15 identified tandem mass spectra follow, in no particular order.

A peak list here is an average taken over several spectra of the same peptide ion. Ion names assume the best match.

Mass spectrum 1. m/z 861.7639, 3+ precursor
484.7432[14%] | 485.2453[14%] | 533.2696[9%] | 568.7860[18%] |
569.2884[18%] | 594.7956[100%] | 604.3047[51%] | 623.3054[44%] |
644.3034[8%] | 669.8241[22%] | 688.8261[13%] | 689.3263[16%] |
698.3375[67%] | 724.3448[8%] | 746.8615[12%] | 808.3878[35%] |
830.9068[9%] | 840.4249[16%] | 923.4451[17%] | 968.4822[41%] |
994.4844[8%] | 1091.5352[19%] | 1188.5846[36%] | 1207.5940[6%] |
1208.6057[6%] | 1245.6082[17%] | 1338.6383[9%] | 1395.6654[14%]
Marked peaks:
  923.4451 y10
  994.4844 y11 +A
  1091.5352 y12 +P
  1188.5846 y13 +P
  594.7956 y13++
  1245.6082 y14 +G
  623.3054 y14++
  688.8261 y15++ +M
  724.3448 y16++ +A
  808.3878 y18++ +PA
  644.3034 b6
  840.4249 b8 +PV
  968.4822 b9 +Q
  484.7432 b9++
  533.2696 b10++ +P
  568.7860 b11++ +A
  1207.5940 b12 +A
  604.3047 b12++
  1338.6383 b13 +M
  669.8241 b13++
  1395.6654 b14 +G
  698.3375 b14++
  746.8615 b15++ +P
  830.9068 b17++ +PA
  689.3263 b14-H2O++
  485.2453 b9++ iso1
  569.2884 b11++ iso1
  1208.6057 b12 iso1
Peptide: FGGRPEPVQPAAMGPPAGNFGASATAK
Certainty: strong
PTMs: none
Backbone bonds with an ion: 11 of 26

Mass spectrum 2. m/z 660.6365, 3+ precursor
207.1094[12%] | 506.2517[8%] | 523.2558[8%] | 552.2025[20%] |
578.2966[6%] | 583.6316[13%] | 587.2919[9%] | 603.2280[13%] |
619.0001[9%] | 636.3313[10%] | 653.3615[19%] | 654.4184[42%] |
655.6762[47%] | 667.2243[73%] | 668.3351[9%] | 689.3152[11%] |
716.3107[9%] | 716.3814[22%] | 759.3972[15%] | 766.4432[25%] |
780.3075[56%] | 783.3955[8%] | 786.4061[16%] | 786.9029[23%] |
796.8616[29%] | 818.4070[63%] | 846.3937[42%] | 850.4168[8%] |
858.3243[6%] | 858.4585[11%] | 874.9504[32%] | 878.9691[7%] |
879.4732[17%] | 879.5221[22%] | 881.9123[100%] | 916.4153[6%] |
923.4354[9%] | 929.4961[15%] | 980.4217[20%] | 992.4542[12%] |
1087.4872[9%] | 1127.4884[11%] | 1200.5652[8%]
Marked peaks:
  552.2025 y4
  667.2243 y5 +D
  780.3075 y6 +I
  980.4217 y8 +SL
  1127.4884 y9 +F
  689.3152 y11++ +HL
  796.8616 y13++ +NT
  846.3937 y14++ +V
  881.9123 y15++ +A
  1087.4872 b10
  1200.5652 b11 +L
  603.2280 y5-CH4SO
  716.3107 y6-CH4SO
  916.4153 y8-CH4SO
Peptide: GC(cam)AVNTHLFSLIDDM(ox)DR
Certainty: very strong
PTMs: carbamidomethylation on C2 and oxidation on M15
Backbone bonds with an ion: 10 of 16

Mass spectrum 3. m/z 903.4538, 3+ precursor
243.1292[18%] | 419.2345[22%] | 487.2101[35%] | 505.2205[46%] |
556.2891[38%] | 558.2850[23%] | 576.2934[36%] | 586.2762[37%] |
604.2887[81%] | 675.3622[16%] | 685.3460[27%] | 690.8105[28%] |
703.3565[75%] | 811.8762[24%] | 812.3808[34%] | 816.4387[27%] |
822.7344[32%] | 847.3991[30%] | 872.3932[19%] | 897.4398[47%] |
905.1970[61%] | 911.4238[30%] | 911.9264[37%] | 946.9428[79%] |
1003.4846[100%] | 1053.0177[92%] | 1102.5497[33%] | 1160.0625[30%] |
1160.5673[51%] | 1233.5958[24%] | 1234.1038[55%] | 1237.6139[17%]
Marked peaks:
  419.2345 y3 +PFR
  556.2891 y4 +H
  872.3932 y7 +NSD
  690.8105 y11++
  811.8762 y13++ +NK
  847.3991 y14++ +A
  911.4238 y15++ +Q
  946.9428 y16++ +A
  1003.4846 y17++ +I
  1053.0177 y18++ +V
  1102.5497 y19++ +V
  1160.0625 y20++ +D
  1233.5958 y21++ +F
  822.7344 y21+++
  243.1292 b2 +EL
  505.2205 b4 +FD
  604.2887 b5 +V
  703.3565 b6 +V
  816.4387 b7 +I
  487.2101 b4-H2O
  586.2762 b5-H2O
  685.3460 b6-H2O
  576.2934 a5
  675.3622 a6
  897.4398 precursor-H2O+++
  812.3808 y13++ iso1
  911.9264 y15++ iso1
  1160.5673 y20++ iso1
  1234.1038 y21++ iso1
Peptide: ELFDVVIAQANKPTFYNSDHPFR
Certainty: very strong
PTMs: none
Backbone bonds with an ion: 13 of 22

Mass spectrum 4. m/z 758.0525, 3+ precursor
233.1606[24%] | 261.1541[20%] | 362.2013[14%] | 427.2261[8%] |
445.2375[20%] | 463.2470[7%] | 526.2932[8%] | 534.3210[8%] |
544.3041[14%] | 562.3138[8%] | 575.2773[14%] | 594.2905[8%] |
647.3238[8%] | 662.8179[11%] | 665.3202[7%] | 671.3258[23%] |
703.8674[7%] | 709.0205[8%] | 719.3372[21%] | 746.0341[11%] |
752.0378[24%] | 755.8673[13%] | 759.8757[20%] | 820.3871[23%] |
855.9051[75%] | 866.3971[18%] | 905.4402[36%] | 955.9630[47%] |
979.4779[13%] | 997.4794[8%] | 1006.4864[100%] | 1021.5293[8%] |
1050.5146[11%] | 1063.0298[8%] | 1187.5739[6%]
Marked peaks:
  575.2773 y5
  866.3971 y8 +FGS
  979.4779 y9 +L
  1050.5146 y10 +A
  1187.5739 y11 +H
  594.2905 y11++
  662.8179 y12++ +H
  755.8673 y14++ +SV
  820.3871 y15++ +E
  855.9051 y16++ +A
  905.4402 y17++ +V
  955.9630 y18++ +T
  1006.4864 y19++ +T
  671.3258 y19+++
  1063.0298 y20++ +L
  709.0205 y20+++
  261.1541 b2 +FL
  362.2013 b3 +T
  463.2470 b4 +T
  562.3138 b5 +V
  647.3238 b12++
  703.8674 b13++ +L
  997.4794 y19-H2O++
  445.2375 b4-H2O
  544.3041 b5-H2O
  233.1606 a2
  534.3210 a5
  752.0378 precursor-H2O+++
Peptide: FLTTVAESVHHALFGSPEAMK
Certainty: very strong
PTMs: none
Backbone bonds with an ion: 13 of 20

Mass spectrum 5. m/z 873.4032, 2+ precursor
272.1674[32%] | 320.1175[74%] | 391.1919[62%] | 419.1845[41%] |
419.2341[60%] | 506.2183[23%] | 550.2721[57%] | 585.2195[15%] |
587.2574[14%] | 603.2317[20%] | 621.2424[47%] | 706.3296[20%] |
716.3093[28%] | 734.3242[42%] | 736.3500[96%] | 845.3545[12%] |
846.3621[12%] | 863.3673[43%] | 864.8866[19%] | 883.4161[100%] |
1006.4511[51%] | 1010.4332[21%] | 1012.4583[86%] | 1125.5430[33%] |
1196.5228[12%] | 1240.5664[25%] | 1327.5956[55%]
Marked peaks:
  272.1674 y2 +PR
  419.2341 y3 +F
  550.2721 y4 +M
  736.3500 y5 +W
  883.4161 y6 +F
  1012.4583 y7 +E
  1125.5430 y8 +L
  1240.5664 y9 +D
  320.1175 b3 +FGD
  419.1845 b4 +V
  506.2183 b5 +S
  621.2424 b6 +D
  734.3242 b7 +L
  863.3673 b8 +E
  1010.4332 b9 +F
  603.2317 b6-H2O
  716.3093 b7-H2O
  845.3545 b8-H2O
  391.1919 a4
  706.3296 a7
  864.8866 precursor-NH3++
  846.3621 b8-H2O iso1
Peptide: FGDVSDLEFWMFPR
Certainty: very strong
PTMs: none
Backbone bonds with an ion: 10 of 13

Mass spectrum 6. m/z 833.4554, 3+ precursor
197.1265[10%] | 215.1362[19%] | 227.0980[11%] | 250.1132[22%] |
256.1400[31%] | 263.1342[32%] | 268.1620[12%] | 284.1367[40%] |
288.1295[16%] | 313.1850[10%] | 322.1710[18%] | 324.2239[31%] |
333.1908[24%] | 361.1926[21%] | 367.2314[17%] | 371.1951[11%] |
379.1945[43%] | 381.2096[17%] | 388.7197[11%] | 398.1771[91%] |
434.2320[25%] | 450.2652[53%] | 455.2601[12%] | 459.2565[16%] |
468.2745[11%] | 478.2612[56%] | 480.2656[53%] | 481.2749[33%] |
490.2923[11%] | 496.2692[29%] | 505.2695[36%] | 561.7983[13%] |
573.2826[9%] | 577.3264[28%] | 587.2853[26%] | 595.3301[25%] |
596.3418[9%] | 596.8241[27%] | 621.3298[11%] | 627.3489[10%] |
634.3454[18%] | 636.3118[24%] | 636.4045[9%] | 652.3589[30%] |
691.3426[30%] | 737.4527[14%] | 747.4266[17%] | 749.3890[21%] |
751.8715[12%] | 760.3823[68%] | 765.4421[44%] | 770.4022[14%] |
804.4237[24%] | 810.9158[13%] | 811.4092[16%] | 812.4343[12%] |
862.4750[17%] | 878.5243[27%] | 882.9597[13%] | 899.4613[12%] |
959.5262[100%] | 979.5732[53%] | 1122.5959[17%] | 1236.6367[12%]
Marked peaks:
  333.1908 y2 +WK
  434.2320 y3 +T
  505.2695 y4 +A
  636.3118 y5 +M
  749.3890 y6 +L
  862.4750 y7 +L
  959.5262 y8 +P
  480.2656 y8++
  1122.5959 y9 +Y
  561.7983 y9++
  1236.6367 y10 +N
  760.3823 y12++ +PW
  810.9158 y13++ +T
  227.0980 b2 +EP
  496.2692 b5 +IGV
  595.3301 b6 +V
  652.3589 b7 +G
  765.4421 b8 +L
  878.5243 b9 +I
  979.5732 b10 +T
  751.8715 y12-NH3++
  322.1710 b3-H2O
  379.1945 b4-H2O
  478.2612 b5-H2O
  577.3264 b6-H2O
  634.3454 b7-H2O
  747.4266 b8-H2O
  468.2745 a5
  737.4527 a8
  197.1265 internal-IT-H2O
  215.1362 internal-IT
  256.1400 internal-PW-CO
  268.1620 internal-PIG
  284.1367 internal-PW
  288.1295 internal-TW
  313.1850 internal-GVVG
  324.2239 internal-PLL
  367.2314 internal-PIGV
  398.1771 internal-PWN
  455.2601 internal-PLLM
  627.3489 internal-PLLMAT
  596.3418 b6 iso1
  811.4092 y13++ iso1
Peptide: EPIGVVGLITPWNYPLLMATWK
Certainty: very strong
PTMs: none
Backbone bonds with an ion: 16 of 21

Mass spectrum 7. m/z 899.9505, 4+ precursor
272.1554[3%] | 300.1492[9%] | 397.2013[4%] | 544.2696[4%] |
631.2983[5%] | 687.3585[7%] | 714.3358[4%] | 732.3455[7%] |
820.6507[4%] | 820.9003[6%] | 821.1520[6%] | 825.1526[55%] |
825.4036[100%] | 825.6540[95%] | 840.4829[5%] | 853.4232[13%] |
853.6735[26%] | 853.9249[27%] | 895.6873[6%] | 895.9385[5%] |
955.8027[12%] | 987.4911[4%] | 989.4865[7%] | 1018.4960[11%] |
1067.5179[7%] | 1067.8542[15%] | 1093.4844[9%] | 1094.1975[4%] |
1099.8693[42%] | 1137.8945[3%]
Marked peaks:
  840.4829 y7
  687.3585 y12++
  987.4911 y18++
  955.8027 y26+++
  989.4865 y27+++ +T
  1018.4960 y28+++ +S
  1067.5179 y29+++ +F
  1099.8693 y30+++ +P
  825.1526 y30++++
  853.4232 y31++++ +L
  300.1492 b3 +GEL
  397.2013 b4 +P
  544.2696 b5 +F
  631.2983 b6 +S
  732.3455 b7 +T
  714.3358 b7-H2O
  272.1554 a3
  895.6873 precursor-NH3++++
  825.4036 y30++++ iso1
  825.6540 y30++++ iso2
  853.6735 y31++++ iso1
  853.9249 y31++++ iso2
  895.9385 precursor-NH3++++ iso1
  1067.8542 y29+++ iso1
Peptide: GELPFSTPC(cam)VVGHEITGEVVDHGTHTPVEIINR
Certainty: strong
PTMs: carbamidomethylation on C9
Backbone bonds with an ion: 9 of 32

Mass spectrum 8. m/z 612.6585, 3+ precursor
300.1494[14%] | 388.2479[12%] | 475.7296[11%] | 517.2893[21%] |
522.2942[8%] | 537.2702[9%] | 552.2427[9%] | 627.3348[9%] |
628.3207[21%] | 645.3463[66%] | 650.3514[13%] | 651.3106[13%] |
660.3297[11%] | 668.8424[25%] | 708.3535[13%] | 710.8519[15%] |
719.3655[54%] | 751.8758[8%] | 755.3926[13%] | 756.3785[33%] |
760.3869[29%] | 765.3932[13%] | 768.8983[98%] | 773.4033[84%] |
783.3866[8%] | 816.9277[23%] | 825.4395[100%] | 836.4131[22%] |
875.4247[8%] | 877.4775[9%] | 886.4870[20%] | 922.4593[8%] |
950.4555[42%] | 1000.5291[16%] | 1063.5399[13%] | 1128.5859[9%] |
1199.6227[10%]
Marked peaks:
  388.2479 y3 +LQK
  517.2893 y4 +E
  645.3463 y5 +Q
  773.4033 y6 +Q
  886.4870 y7 +L
  1000.5291 y8 +N
  1128.5859 y9 +Q
  1199.6227 y10 +A
  668.8424 y11++ +H
  719.3655 y12++ +T
  768.8983 y13++ +V
  825.4395 y14++ +I
  300.1494 b3 +GEI
  708.3535 b7
  836.4131 b8 +Q
  950.4555 b9 +N
  475.7296 b9++
  1063.5399 b10 +L
  660.3297 b12++ +QQ
  627.3348 y5-H2O
  628.3207 y5-NH3
  755.3926 y6-H2O
  756.3785 y6-NH3
  710.8519 y12-NH3++
  760.3869 y13-NH3++
  816.9277 y14-NH3++
  922.4593 a9
Peptide: GEIVTHAQNLQQELQK
Certainty: very strong
PTMs: none
Backbone bonds with an ion: 12 of 15

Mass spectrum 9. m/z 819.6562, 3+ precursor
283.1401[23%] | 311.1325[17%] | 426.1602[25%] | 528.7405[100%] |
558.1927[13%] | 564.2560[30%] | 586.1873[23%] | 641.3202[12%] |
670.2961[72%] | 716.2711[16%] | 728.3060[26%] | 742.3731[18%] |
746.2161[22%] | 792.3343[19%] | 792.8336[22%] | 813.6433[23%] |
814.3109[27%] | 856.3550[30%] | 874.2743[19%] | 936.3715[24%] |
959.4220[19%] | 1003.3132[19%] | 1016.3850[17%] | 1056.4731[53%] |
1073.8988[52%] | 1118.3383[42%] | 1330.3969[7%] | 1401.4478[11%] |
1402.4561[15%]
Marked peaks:
  641.3202 y5
  742.3731 y6 +T
  959.4220 y8 +GC(cam)
  1056.4731 y9 +P
  528.7405 y9++
  564.2560 y10++ +A
  670.2961 y12++ +PD
  792.3343 y14++ +ED
  856.3550 y16++ +GA
  936.3715 y17++ +C(cam)
  1016.3850 y18++ +C(cam)
  1073.8988 y19++ +D
  716.2711 y19+++
  311.1325 b2 +FY
  426.1602 b3 +D
  586.1873 b4 +C(cam)
  746.2161 b5 +C(cam)
  874.2743 b7 +GA
  1003.3132 b8 +E
  1118.3383 b9 +D
  1401.4478 b12 +PDA
  283.1401 a2
  558.1927 a4
  813.6433 precursor-H2O+++
  792.8336 y14++ iso1
  1402.4561 b12 iso1
Peptide: FYDC(cam)C(cam)GAEDPDAPGC(cam)TTDLHR
Certainty: very strong
PTMs: carbamidomethylation on C4, carbamidomethylation on C5 and carbamidomethylation on C15
Backbone bonds with an ion: 12 of 20

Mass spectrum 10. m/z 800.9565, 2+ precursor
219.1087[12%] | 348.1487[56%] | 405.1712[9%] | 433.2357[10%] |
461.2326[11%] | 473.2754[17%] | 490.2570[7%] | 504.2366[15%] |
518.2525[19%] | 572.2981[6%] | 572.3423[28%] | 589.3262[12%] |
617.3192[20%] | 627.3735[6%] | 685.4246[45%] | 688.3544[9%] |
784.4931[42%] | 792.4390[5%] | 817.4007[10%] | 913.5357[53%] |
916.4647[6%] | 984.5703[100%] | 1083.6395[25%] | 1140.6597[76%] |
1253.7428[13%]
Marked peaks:
  473.2754 y4
  572.3423 y5 +V
  685.4246 y6 +L
  784.4931 y7 +V
  913.5357 y8 +E
  984.5703 y9 +A
  1083.6395 y10 +V
  1140.6597 y11 +G
  1253.7428 y12 +I
  627.3735 y12++
  219.1087 b2 +FA
  348.1487 b3 +E
  461.2326 b4 +I
  518.2525 b5 +G
  617.3192 b6 +V
  688.3544 b7 +A
  817.4007 b8 +E
  916.4647 b9 +V
  433.2357 a4
  490.2570 a5
  589.3262 a6
  792.4390 precursor-NH3++
Peptide: FAEIGVAEVLVNALR
Certainty: very strong
PTMs: none
Backbone bonds with an ion: 10 of 14

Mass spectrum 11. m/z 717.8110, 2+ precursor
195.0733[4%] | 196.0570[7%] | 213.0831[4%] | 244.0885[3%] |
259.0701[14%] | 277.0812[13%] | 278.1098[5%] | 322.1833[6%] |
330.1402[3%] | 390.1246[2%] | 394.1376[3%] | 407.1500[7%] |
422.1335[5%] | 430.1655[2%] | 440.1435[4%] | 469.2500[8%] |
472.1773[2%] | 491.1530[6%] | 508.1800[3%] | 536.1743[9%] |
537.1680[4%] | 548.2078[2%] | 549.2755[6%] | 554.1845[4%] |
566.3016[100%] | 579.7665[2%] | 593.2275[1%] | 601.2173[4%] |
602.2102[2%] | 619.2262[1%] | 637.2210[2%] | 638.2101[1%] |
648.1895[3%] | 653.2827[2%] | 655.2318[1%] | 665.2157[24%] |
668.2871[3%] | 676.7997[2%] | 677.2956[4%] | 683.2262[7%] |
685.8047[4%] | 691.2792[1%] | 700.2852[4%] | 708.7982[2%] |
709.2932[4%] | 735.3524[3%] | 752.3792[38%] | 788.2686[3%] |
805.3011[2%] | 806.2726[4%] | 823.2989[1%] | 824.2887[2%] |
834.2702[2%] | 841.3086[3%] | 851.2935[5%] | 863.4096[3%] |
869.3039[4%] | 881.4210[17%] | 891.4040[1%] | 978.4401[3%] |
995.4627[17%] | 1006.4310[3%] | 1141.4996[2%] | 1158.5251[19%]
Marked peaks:
  322.1833 y2 +FR
  469.2500 y3 +F
  566.3016 y4 +P
  752.3792 y5 +W
  881.4210 y6 +E
  995.4627 y7 +N
  1158.5251 y8 +Y
  579.7665 y8++
  653.2827 y9++ +M(ox)
  277.0812 b2 +EM(ox)
  440.1435 b3 +Y
  554.1845 b4 +N
  683.2262 b5 +E
  869.3039 b6 +W
  549.2755 y4-NH3
  735.3524 y5-NH3
  863.4096 y6-H2O
  978.4401 y7-NH3
  1141.4996 y8-NH3
  213.0831 b2-CH4SO
  259.0701 b2-H2O
  422.1335 b3-H2O
  536.1743 b4-H2O
  619.2262 b5-CH4SO
  665.2157 b5-H2O
  805.3011 b6-CH4SO
  851.2935 b6-H2O
  655.2318 a5
  841.3086 a6
  685.8047 precursor-CH4SO++
  708.7982 precursor-H2O++
  709.2932 precursor-NH3++
  244.0885 internal-NE
  278.1098 internal-YN
  407.1500 internal-YNE
  430.1655 internal-NEW
  593.2275 internal-YNEW
Peptide: EM(ox)YNEWPFFR
Certainty: very strong
PTMs: oxidation on M2
Backbone bonds with an ion: 8 of 9

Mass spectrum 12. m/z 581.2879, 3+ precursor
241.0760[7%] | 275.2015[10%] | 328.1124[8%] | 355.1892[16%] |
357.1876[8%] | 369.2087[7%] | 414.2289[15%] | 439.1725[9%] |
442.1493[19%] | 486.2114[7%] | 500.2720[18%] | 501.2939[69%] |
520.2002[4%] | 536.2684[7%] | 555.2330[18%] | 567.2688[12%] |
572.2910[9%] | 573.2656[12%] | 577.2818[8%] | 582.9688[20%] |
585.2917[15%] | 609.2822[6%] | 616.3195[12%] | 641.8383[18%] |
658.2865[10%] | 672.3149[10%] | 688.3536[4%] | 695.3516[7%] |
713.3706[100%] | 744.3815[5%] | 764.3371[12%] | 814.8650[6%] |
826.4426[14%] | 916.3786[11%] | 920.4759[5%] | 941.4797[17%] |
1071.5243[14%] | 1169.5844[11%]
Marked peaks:
  275.2015 y2 +KK
  501.2939 y4 +PE
  616.3195 y5 +D
  713.3706 y6 +P
  357.1876 y6++
  826.4426 y7 +L
  941.4797 y8 +D
  1169.5844 y10 +VE
  585.2917 y10++
  641.8383 y11++ +L
  672.3149 b6
  916.3786 b8 +ED
  695.3516 y6-H2O
  241.0760 b2-H2O
  328.1124 b3-H2O
  442.1493 b4-H2O
  555.2330 b5-H2O
  355.1892 internal-PEK
  414.2289 internal-SNLV
  439.1725 internal-PDPE
  567.2688 internal-PDPEK
Peptide: EESNLVEDLPDPEKK
Certainty: very strong
PTMs: none
Backbone bonds with an ion: 9 of 14

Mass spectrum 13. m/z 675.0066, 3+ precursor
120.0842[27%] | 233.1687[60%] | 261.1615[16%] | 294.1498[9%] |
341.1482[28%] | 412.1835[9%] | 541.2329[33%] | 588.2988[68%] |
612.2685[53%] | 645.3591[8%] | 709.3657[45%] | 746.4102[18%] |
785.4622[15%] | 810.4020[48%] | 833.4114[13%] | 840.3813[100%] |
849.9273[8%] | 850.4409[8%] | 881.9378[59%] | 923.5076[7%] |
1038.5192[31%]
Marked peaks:
  294.1498 y2 +M(ox)K
  709.3657 y6
  810.4020 y7 +T
  923.5076 y8 +I
  1038.5192 y9 +D
  833.4114 y16++
  881.9378 y17++ +P
  588.2988 y17+++
  261.1615 b2 +FL
  645.3591 y6-CH4SO
  746.4102 y7-CH4SO
  849.9273 y17-CH4SO++
  120.0842 a1
  233.1687 a2
  341.1482 internal-PGGE
  412.1835 internal-PGGEA
  541.2329 internal-PGGEAE
  850.4409 y17-CH4SO++ iso1
Peptide: FLPGGEAEALDITGTKEM(ox)K
Certainty: strong
PTMs: oxidation on M18
Backbone bonds with an ion: 7 of 18

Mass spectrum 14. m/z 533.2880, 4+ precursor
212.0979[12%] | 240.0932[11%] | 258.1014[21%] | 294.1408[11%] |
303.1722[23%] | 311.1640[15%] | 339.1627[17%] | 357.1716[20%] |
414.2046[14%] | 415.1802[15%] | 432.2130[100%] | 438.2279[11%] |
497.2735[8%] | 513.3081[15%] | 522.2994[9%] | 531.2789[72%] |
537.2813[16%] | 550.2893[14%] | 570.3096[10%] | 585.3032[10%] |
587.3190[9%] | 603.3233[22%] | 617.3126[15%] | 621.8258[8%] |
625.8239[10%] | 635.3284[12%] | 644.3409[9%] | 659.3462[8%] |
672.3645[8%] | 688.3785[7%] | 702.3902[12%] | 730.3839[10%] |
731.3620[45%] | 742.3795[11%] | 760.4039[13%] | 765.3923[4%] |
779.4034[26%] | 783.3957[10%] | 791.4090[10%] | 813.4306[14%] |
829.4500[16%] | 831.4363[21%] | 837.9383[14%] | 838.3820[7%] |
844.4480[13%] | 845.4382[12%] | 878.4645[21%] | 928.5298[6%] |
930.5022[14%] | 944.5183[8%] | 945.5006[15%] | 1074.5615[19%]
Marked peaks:
  303.1722 y3 +AGR
  432.2130 y4 +E
  531.2789 y5 +V
  731.3620 y7 +EA
  844.4480 y8 +L
  945.5006 y9 +T
  837.9383 y16++
  258.1014 b2 +EQ
  357.1716 b3 +V
  414.2046 y4-H2O
  415.1802 y4-NH3
  585.3032 y6-NH3
  765.3923 y14-NH3++
  878.4645 y17-H2O++
  240.0932 b2-H2O
  339.1627 b3-H2O
  438.2279 b4-H2O
  635.3284 b12-NH3++
  791.4090 b15-H2O++
  845.4382 y8 iso1
Peptide: EQVVAGTLHHLTLEAVEAGR
Certainty: strong
PTMs: none
Backbone bonds with an ion: 9 of 19

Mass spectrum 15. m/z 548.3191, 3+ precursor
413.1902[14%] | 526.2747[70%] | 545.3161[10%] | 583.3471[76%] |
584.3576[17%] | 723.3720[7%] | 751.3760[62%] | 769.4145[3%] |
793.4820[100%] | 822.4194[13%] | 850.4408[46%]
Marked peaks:
  583.3471 y5
  793.4820 y7 +PL
  413.1902 b4
  526.2747 b5 +L
  751.3760 b8 +PAG
  850.4408 b9 +V
  584.3576 y5 iso1
Peptide: FHGALPAGVPLPPTLR
Certainty: strong
PTMs: none
Backbone bonds with an ion: 5 of 15

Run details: Species sampled: Zea mays. The technique used to fragment the peptides was CID.